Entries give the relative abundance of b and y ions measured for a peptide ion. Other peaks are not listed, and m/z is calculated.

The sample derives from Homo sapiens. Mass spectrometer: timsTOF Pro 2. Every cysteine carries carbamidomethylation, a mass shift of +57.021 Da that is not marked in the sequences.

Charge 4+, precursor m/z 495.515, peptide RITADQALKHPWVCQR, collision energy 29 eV
[371.240, 643] = b3|[423.208, 582] = y6^2|[442.277, 398] = b4|[463.208, 509] = y3|[499.293, 564] = b9^2|[555.785, 815] = y8^2
[557.304, 502] = b5|[562.277, 913] = y4|[647.846, 490] = y10^2|[685.363, 545] = b6|[748.356, 558] = y5|[756.400, 276] = b7
[758.923, 337] = b13^2|[845.409, 999] = y6|[869.484, 147] = b8|[982.468, 55] = y7|[997.579, 221] = b9|[1110.562, 245] = y8

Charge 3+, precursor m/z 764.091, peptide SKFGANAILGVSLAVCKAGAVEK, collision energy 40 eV
[363.203, 999] = b3|[446.261, 666] = y4|[480.269, 695] = b10^2|[491.261, 500] = b5|[503.282, 680] = y5|[574.320, 594] = y6
[605.304, 536] = b6|[665.380, 565] = b14^2|[676.341, 659] = b7|[694.882, 963] = y14^2|[702.414, 203] = y7|[714.914, 398] = b15^2
[751.424, 261] = y15^2|[789.425, 449] = b8|[862.445, 181] = y8|[900.506, 688] = y18^2|[936.025, 369] = y19^2|[959.531, 253] = b10
[961.514, 449] = y9|[964.535, 746] = y20^2|[1008.059, 355] = b21^2|[1032.551, 977] = y10|[1038.070, 984] = y21^2|[1058.599, 637] = b11
[1072.580, 348] = b22^2|[1145.631, 195] = b12|[1145.635, 181] = y11|[1232.667, 478] = y12|[1388.757, 311] = y14|[1428.821, 434] = b15
[1685.962, 145] = y17

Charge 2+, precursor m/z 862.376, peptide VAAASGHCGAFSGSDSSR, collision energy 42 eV
[313.187, 893] = b4|[349.183, 596] = y3|[594.299, 567] = b7|[608.263, 807] = y6|[754.330, 86] = b8|[842.364, 202] = y8
[913.401, 211] = y9|[970.422, 365] = y10|[1130.453, 999] = y11|[1267.512, 577] = y12|[1324.533, 413] = y13|[1375.570, 471] = b15

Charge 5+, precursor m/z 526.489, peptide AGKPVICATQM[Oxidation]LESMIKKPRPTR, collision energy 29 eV
[453.282, 450] = b5|[563.848, 999] = y9^2|[566.366, 886] = b6|[607.364, 612] = y10^2|[671.885, 746] = y11^2|[726.397, 352] = b7
[797.434, 63] = b8|[916.498, 401] = y15^2